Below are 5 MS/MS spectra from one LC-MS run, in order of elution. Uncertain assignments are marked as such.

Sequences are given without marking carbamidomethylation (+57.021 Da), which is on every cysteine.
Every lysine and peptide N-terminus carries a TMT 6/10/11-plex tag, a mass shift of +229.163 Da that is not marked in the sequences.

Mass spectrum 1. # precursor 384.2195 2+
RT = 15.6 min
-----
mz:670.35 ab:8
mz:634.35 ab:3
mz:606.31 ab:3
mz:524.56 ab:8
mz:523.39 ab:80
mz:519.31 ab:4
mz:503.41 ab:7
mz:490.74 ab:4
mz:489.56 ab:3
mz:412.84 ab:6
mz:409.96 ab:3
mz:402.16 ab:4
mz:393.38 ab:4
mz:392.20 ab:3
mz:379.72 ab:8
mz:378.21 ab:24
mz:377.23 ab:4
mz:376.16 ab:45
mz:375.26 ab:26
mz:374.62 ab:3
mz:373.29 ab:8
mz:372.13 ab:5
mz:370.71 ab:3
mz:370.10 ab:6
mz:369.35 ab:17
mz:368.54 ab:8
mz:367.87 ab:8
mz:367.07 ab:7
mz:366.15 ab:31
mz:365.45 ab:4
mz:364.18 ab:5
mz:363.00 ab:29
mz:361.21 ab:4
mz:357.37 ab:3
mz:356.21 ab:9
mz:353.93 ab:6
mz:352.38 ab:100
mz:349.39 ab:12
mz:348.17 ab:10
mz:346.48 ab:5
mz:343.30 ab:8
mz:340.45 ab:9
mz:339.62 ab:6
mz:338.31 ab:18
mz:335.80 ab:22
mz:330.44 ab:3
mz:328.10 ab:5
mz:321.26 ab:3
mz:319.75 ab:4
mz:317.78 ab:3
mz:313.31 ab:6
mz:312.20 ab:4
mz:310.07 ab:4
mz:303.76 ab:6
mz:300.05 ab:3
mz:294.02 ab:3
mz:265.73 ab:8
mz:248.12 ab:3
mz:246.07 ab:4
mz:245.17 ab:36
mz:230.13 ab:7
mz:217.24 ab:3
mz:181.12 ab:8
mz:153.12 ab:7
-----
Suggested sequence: no confident match

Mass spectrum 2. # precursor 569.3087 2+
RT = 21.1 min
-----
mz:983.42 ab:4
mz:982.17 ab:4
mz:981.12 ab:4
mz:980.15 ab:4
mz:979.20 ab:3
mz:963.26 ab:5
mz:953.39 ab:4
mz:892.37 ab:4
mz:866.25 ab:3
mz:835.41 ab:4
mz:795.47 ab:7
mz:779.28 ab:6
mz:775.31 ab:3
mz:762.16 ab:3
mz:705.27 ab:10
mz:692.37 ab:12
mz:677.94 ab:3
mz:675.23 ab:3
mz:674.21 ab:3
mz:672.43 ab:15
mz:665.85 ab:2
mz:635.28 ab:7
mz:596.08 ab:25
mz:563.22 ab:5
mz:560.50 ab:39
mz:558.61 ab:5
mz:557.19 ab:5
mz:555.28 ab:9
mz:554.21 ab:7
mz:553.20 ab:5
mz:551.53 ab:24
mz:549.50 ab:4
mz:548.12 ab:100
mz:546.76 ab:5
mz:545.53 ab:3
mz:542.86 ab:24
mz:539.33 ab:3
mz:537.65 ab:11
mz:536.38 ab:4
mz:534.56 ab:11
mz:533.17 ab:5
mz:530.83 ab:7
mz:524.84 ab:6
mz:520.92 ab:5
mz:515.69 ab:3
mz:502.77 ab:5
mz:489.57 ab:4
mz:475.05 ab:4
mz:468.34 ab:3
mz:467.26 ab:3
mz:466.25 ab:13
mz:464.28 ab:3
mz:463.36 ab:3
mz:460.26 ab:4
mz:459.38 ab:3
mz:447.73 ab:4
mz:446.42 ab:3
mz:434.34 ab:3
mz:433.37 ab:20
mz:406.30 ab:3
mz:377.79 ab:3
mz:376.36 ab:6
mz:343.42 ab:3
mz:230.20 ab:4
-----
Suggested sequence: LAEEYGAR - leaning
Matched peaks:
343.42: b1
466.25: y4
467.26: y4 13C
560.50: p-H2O^2+
672.43: b4
795.47: y7
835.41: b5
892.37: b6

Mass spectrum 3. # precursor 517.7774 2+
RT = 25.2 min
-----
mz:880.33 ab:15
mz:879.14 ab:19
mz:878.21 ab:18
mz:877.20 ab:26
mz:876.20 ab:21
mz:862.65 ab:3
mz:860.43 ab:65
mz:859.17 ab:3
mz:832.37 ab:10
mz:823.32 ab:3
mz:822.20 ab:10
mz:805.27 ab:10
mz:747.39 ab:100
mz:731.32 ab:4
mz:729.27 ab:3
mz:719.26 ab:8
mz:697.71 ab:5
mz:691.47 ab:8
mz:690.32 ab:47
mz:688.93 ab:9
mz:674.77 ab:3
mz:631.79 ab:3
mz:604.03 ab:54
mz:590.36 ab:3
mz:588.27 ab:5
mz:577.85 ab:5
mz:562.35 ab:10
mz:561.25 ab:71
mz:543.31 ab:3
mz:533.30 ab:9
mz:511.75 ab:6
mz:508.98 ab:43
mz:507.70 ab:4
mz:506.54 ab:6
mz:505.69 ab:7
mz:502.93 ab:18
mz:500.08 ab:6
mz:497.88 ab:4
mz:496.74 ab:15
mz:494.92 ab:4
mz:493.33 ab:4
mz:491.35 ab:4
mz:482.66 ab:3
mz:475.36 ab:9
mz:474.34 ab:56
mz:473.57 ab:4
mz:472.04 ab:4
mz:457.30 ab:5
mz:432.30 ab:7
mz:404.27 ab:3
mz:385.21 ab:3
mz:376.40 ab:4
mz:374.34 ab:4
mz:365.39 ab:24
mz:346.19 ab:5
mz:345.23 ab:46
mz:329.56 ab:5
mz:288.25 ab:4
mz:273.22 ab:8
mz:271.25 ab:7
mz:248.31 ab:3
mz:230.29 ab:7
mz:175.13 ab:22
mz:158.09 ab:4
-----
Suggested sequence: none found

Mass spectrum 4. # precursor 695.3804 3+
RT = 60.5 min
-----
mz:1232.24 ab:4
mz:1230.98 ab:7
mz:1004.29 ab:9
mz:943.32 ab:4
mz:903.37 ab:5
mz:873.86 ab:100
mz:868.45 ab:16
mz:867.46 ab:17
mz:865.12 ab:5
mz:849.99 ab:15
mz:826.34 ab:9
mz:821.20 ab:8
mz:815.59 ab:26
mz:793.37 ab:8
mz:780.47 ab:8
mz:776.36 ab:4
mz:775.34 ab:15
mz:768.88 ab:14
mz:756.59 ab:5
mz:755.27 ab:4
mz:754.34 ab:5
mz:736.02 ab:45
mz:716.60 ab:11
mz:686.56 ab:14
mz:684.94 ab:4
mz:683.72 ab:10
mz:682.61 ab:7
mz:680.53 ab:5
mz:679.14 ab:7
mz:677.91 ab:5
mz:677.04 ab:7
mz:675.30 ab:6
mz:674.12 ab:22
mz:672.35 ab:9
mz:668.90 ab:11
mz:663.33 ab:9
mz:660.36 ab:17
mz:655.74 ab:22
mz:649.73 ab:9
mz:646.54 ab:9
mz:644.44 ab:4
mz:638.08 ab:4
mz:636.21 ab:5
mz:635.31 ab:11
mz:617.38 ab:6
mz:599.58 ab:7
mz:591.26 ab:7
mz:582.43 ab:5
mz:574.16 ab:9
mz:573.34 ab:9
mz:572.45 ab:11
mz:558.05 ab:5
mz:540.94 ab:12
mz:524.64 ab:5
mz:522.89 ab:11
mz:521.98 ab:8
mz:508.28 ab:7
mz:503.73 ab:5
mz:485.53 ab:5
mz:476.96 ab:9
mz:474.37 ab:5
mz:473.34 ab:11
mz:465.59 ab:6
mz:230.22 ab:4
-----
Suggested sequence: CNIVVHQTQPLYNIR - leaning
Matched peaks:
476.96: b6^2+
540.94: b7^2+
582.43: b8-H2O^2+
617.38: b3
635.31: y10^2+
646.54: b9-H2O^2+
655.74: b9^2+
660.36: y5-H2O
716.60: b4
775.34: y6
776.36: y6 13C
815.59: b5

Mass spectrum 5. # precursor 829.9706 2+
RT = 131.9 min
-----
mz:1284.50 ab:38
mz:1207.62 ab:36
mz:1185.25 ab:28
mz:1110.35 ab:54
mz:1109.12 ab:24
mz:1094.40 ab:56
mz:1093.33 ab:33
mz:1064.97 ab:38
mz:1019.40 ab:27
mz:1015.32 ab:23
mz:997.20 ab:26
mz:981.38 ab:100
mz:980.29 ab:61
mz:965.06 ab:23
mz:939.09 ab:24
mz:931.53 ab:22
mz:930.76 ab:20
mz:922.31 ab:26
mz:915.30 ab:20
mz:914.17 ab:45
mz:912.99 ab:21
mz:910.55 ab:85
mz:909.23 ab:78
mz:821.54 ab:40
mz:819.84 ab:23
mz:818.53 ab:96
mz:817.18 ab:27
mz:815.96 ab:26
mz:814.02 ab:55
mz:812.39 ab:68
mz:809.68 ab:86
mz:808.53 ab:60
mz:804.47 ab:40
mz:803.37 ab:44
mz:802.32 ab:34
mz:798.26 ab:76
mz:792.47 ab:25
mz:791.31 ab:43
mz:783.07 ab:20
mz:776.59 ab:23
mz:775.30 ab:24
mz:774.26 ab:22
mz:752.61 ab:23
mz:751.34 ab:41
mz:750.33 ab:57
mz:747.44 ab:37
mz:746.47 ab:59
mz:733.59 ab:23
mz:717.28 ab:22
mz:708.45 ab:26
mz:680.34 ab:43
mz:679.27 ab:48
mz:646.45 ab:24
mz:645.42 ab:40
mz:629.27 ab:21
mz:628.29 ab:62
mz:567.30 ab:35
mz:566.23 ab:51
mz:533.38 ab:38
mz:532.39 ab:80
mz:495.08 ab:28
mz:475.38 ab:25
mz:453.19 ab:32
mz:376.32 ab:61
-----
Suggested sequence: unknown

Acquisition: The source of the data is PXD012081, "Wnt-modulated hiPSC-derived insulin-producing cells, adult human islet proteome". Source organism: Homo sapiens. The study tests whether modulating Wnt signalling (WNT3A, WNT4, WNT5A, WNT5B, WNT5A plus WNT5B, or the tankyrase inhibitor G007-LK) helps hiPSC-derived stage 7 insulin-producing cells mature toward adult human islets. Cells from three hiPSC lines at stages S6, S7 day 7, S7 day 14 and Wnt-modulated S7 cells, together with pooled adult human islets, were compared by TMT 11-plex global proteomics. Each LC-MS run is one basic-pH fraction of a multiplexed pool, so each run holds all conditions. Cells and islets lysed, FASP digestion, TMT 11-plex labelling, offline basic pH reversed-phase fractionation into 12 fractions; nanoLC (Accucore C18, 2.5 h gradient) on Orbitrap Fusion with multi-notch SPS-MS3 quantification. Sample details: run type: fraction series; material: hiPSC-derived pancreatic endocrine cells and adult pancreatic islets (mixed in TMT pool); extract: basic pH reversed-phase peptide fraction. Protease used: trypsin. Acquisition details: instrument Orbitrap Fusion, fragmentation CID. Fragment tolerance: 0.5 m/z.